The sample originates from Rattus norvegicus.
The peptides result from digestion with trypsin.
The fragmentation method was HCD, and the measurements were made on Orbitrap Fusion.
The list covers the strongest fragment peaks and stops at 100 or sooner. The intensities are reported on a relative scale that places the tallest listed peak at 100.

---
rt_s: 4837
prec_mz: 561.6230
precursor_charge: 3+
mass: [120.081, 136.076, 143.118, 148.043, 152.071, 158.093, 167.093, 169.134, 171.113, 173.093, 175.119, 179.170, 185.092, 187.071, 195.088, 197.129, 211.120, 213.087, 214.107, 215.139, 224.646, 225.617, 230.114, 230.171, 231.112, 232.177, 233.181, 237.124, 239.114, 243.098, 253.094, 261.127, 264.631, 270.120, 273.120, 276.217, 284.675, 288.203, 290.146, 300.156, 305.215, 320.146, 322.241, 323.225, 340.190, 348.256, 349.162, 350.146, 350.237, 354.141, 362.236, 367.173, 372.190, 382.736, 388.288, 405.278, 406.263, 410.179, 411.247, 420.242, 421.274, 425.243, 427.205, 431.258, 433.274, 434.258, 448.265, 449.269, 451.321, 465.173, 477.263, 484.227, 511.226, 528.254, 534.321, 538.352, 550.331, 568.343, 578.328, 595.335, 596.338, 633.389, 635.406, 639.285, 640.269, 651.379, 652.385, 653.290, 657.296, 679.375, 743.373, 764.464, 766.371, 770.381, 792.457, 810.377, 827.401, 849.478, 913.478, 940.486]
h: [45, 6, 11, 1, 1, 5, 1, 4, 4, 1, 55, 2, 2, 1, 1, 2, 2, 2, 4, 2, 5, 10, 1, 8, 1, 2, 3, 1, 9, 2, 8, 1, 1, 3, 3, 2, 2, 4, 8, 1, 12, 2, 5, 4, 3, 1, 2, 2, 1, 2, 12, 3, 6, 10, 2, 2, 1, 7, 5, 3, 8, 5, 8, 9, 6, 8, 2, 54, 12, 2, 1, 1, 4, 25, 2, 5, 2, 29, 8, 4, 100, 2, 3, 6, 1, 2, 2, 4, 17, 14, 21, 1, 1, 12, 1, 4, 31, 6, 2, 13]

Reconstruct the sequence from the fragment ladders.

At charge 3+, a precursor m/z of 561.6230 gives a neutral mass of 1681.847 Da.

y-ion series, C-terminus onward, starting at 19.018 (water plus a proton):
y1 175.119: +156.101 = R
y2 290.146: +115.027 = D
y3 427.205: +137.059 = H
y4 528.254: +101.049 = T
y5 657.296: +129.042 = E
y6 770.381: +113.085 = L/I
y7 827.401: +57.020 = G
y8 940.486: +113.085 = L/I
Gap between the last y ion and the whole peptide (MH+): 742.37 = residues not identified by this step

b series | from N-terminus | start H+ (1.007):
b1 362.236: +361.229 = G with the terminal +304.21
b2 449.269: +87.033 = S
b3 596.338: +147.069 = F
b4 743.373: +147.035 = M(+15.99)
b6 913.478: +170.105 = a gap that may be A + V, or G + L/I (this step gives no order)

Matched peptide: [+304.2071]-GSFM[+15.9949]LGLETHDR. Calculated mass: 1681.842 Da. Note that the steps do not separate L from I.

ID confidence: firm
Fragment annotation:
596.34 → b3+
175.12 → y1+
449.27 → b2+
120.08 → imm F
827.40 → y7+
568.34 → a3+
528.25 → y4+
743.37 → b4+
657.30 → y5+
679.38 → b4-CH4SO+
940.49 → y8+
305.22 → whole tag
362.24 → b1+
770.38 → y6+
143.12 → int LG-CO
239.11 → int TH
431.26 → b2-H2O+
290.15 → y2+
421.27 → a2+
578.33 → b3-H2O+
427.21 → y3+
253.09 → int HD
410.18 → y3-NH3+
849.48 → b6-CH4SO+
639.29 → y5-H2O+
158.09 → y1-NH3+
171.11 → int LG
511.23 → y4-NH3+
214.11 → y3++
810.38 → y7-NH3+
273.12 → y2-NH3+
354.14 → int THD
913.48 → b6+
211.12 → int TH-CO
320.15 → y5-H2O++
264.63 → y4++
300.16 → int GLE
640.27 → y5-NH3+
792.46 → b5-CH4SO+
261.13 → int M[+15.9949]L